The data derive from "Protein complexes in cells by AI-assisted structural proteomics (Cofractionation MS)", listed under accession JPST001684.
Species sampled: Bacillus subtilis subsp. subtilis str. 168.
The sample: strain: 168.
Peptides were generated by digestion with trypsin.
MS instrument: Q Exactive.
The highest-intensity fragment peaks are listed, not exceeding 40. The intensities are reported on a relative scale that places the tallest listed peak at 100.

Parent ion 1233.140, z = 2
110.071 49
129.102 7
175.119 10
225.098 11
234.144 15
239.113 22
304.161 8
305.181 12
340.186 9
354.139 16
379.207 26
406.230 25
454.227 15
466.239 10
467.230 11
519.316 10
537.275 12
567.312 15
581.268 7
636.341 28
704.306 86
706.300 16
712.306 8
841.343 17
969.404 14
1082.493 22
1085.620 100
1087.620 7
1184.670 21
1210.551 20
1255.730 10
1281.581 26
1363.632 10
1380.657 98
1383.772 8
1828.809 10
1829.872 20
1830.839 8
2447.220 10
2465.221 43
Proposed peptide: HTDINMEQLQAVPELNILTASK - firm
PTMs: none; Matched intensity: 65%; Bond coverage: 15 of 21; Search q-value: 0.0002; Source protein: Homoserine O-acetyltransferase (metAA, P54167); Residues: 194-215; Protein's organism: Bacillus subtilis; Observed mass: 2464.265 Da
Assigned peaks: {"imm(H)": 110.071, "y1-H2O": 129.102, "y2": 234.144, "b2": 239.113, "y3": 305.181, "PEL internal": 340.186, "b3": 354.139, "y4": 406.230, "PELN internal": 454.227, "b4": 467.230, "y5": 519.316, "PELNI internal": 567.312, "b5": 581.268, "b6": 712.306, "b7": 841.343, "b8": 969.404, "b9": 1082.493, "y10": 1085.620, "y11": 1184.670, "b10": 1210.551, "y12": 1255.730, "b11": 1281.581, "b12-NH3": 1363.632, "b12": 1380.657, "y13": 1383.772}